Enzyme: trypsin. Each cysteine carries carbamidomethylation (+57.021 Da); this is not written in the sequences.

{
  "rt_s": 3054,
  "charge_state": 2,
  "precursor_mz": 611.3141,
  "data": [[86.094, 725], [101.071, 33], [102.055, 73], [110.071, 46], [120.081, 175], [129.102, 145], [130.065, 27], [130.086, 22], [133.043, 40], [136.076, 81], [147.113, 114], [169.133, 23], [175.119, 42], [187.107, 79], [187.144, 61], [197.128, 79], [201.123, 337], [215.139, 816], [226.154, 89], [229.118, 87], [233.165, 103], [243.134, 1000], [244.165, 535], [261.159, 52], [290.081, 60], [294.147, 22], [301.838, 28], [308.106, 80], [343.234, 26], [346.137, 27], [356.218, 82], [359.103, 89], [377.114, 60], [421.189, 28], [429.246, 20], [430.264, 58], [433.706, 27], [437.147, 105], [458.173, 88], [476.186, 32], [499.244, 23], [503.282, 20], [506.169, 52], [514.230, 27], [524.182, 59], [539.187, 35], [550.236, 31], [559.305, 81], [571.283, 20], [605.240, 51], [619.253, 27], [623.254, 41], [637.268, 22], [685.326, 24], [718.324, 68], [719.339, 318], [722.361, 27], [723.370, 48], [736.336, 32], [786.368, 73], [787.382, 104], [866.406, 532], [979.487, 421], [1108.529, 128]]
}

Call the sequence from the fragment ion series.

The precursor has m/z 611.3141 and charge 2+, which gives a neutral mass of 1220.614 Da.

y ions in order from the C-terminus, measured from water plus a proton (19.018):
y1 147.113: +128.095 = K
y2 244.165: +97.052 = P
y3 343.234: +99.069 = V
y4 430.264: +87.030 = S
y5 559.305: +129.041 = E
y6 719.339: +160.034 = C(+57.02)
y7 866.406: +147.067 = F
y8 979.487: +113.081 = L/I
y9 1108.529: +129.042 = E
Last y ion to whole peptide (MH+): 113.09 = L/I

Here is the b series, read from the N-terminus and starting from a proton (1.007):
b2 243.134: +242.127 = a gap that fits E + L/I, or K + N (order open)
b3 356.218: +113.084 = L/I
b4 503.282: +147.064 = F

Match = IEIFCESVPK, mass (calc.) = 1220.611 Da. Note that the steps do not separate L from I.

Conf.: 99%
Annotated peaks: Imm-L/I (86.094) | Imm-E (102.055) | Imm-F (120.081) | y1-H2O (129.102) | y1-NH3 (130.086) | Imm-C(cam) (133.043) | y1 (147.113) | int(VP-CO) (169.133) | int(SV) (187.107) | int(VP) (197.128) | a2 (215.139) | y2-H2O (226.154) | int(IF-CO) (233.165) | b2 (243.134) | y2 (244.165) | int(IF) (261.159) | int(CE) (290.081) | int(FC) (308.106) | y3 (343.234) | b3 (356.218) | int(CES-H2O) (359.103) | int(CES) (377.114) | int(IFC) (421.189) | y4 (430.264) | y7²⁺ (433.706) | int(FCE) (437.147) | b4 (503.282) | int(FCES) (524.182) | y5 (559.305) | y6 (719.339) | y7 (866.406) | y8 (979.487) | y9 (1108.529)